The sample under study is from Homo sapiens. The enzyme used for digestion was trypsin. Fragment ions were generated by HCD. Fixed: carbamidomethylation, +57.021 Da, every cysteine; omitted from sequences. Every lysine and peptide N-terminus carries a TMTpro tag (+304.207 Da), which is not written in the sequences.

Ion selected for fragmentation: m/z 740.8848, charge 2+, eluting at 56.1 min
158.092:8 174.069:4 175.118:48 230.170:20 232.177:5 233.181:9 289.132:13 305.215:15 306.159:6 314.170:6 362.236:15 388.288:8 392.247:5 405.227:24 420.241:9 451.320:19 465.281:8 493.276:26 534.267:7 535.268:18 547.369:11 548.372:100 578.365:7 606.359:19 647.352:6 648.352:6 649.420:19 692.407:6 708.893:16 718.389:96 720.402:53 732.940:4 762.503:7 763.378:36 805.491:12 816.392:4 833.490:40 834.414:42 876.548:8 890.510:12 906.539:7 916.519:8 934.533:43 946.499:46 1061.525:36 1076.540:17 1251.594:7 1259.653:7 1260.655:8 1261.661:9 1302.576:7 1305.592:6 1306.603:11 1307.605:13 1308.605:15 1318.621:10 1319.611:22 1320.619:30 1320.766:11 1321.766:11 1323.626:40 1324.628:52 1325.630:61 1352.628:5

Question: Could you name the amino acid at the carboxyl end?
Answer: Arginine (R).

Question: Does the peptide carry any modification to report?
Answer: Nope.

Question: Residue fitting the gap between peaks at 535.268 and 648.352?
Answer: The peaks are 113.084 apart, matching leucine or isoleucine (L/I) with residue mass 113.084.

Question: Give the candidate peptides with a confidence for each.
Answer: DDLDAIEVMR
Assignment confidence: confident

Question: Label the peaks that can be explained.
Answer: 158.092 is y1-17, 175.118 is y1, 289.132 is y2-17, 305.215 is intact tag, 306.159 is y2, 314.170 is int(AIE), 392.247 is a1, 405.227 is y3, 420.241 is b1, 534.267 is y4, 535.268 is b2, 647.352 is y5, 648.352 is b3, 718.389 is y6, 763.378 is b4, 834.414 is b5, 946.499 is y8, 1061.525 is y9, 1076.540 is b7

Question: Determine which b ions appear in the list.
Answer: b1, b2, b3, b4, b5 and b7.

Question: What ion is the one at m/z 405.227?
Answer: m/z 405.227 is due to y3, that is, the last 3 residues (VMR), charge 1+.

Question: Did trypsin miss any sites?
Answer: No missed cleavages.